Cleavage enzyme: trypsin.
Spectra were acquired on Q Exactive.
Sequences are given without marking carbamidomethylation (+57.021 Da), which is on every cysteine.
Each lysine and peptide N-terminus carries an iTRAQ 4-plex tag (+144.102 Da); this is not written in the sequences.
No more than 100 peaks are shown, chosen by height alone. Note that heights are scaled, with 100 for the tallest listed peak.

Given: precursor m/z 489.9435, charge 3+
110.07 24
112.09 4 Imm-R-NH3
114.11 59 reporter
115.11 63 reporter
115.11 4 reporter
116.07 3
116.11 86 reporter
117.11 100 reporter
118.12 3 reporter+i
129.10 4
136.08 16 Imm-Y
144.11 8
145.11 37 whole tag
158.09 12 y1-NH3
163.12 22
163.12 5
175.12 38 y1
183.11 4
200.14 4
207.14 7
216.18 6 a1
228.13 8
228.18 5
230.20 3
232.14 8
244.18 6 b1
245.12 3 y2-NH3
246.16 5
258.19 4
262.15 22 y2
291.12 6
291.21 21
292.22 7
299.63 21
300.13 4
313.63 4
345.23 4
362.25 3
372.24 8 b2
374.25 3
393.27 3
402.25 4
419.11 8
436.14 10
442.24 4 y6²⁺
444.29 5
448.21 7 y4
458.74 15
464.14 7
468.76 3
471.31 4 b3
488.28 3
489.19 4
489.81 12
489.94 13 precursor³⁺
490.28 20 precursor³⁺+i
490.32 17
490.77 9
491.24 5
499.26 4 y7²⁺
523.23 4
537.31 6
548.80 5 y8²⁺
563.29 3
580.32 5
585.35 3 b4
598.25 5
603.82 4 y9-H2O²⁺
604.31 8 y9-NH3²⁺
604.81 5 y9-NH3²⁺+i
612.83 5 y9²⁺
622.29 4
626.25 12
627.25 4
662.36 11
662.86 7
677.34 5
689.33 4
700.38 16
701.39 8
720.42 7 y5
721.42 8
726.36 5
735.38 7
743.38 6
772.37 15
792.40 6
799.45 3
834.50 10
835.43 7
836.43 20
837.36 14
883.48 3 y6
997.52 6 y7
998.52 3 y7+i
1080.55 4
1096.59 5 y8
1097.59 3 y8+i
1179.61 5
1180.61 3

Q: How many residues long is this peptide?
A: It contains 10 residues.

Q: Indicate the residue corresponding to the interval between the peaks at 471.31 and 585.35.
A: The interval measures 114.04 and matches asparagine (N), residue mass 114.04.

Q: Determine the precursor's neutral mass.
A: Multiplying (m/z − 1.00728) by 3 gives a neutral mass of 1466.809 Da.

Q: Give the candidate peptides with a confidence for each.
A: VQVNYKGESR 99%

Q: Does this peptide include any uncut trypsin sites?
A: 1, C-terminal to K6.

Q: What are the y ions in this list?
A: y1, y2, y4, y5, y6, y7, y8 and y9.

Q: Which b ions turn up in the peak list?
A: b1, b2, b3 and b4.